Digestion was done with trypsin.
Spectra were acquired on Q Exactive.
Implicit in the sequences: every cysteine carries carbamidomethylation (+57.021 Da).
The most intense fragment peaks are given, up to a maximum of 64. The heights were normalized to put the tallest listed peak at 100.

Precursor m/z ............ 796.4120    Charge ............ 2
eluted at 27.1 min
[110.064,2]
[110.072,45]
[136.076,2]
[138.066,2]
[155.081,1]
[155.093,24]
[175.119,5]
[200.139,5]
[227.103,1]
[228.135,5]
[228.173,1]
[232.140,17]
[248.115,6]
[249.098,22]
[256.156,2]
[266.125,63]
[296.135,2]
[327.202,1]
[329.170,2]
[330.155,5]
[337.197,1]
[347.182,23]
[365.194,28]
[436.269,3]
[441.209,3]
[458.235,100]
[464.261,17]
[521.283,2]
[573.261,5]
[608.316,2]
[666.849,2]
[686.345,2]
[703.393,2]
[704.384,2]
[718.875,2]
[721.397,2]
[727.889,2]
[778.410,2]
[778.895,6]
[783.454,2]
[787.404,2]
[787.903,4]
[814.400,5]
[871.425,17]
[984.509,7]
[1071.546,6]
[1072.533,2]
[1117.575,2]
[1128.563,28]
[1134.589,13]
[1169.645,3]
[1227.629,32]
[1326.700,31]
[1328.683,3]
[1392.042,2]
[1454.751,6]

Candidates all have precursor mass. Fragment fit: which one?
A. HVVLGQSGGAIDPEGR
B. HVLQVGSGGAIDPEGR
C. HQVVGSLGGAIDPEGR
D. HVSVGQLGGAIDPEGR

C, i.e. HQVVGSLGGAIDPEGR. b and y ions matched to peaks: 12 for A, 12 for B, 21 for C and 14 for D.

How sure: 99%
Fragment ions:
110.072: Imm-H
175.119: y1
200.139: int(QV-CO)
227.103: int(PE)
228.135: int(QV)
232.140: y2
248.115: b2-H2O
249.098: b2-NH3
266.125: b2
327.202: int(QVV)
337.197: a3
347.182: b3-H2O
365.194: b3
436.269: a4
441.209: y4-NH3
458.235: y4
464.261: b4
521.283: b5
573.261: y5
608.316: b6
686.345: y6
703.393: b7-H2O
718.875: y15-H2O(2+)
721.397: b7
727.889: y15(2+)
787.404: precursor-H2O(2+)
787.903: precursor-NH3(2+)
814.400: y8
871.425: y9
984.509: y10
1071.546: y11
1128.563: y12
1134.589: b12
1227.629: y13
1326.700: y14
1454.751: y15